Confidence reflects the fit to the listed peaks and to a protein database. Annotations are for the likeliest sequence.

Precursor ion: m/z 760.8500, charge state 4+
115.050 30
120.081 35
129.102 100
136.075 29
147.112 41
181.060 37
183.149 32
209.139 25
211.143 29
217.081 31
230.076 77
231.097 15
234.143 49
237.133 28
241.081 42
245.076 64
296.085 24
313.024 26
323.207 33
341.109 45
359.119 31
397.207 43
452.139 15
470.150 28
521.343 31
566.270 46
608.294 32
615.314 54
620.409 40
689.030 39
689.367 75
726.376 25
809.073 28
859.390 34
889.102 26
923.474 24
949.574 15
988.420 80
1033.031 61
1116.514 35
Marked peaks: 147.112 -> y1; 234.143 -> y2; 397.207 -> y3; 615.314 -> y5; 859.390 -> y7; 988.420 -> y8; 1116.514 -> y9; 608.294 -> y10^2; 1033.031 -> y18^2; 689.030 -> y18^3; 115.050 -> b2; 230.076 -> b3; 359.119 -> b4; 129.102 -> y1-H2O; 341.109 -> b4-H2O; 470.150 -> b5-H2O; 217.081 -> int. DE-CO; 231.097 -> int. TE; 245.076 -> int. DE; 323.207 -> int. PPK; 521.343 -> int. PPKVV; 620.409 -> int. PPKVVV; 120.081 -> imm F; 136.075 -> imm Y; 689.367 -> y18^3 iso1
ID: GGDEEENDEPPKVVVTEVKEEDAFYSK as its M+1 isotope
Posterior probability: 55%
Runners-up: GGDEEEN[Deamidated]DEPPKVVVTEVKEEDAFYSK, 35%
Either deamidation, or the instrument picked a heavier isotope.
From protein: Nuclear pore complex protein Nup50 (NUP50, Q9UKX7)
Location: 335-361
Species: Homo sapiens
Precursor neutral mass: 3039.371 Da (M+1 peak)

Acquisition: Sample species: Homo sapiens. The digesting enzyme was trypsin. How were the ions fragmented? By HCD.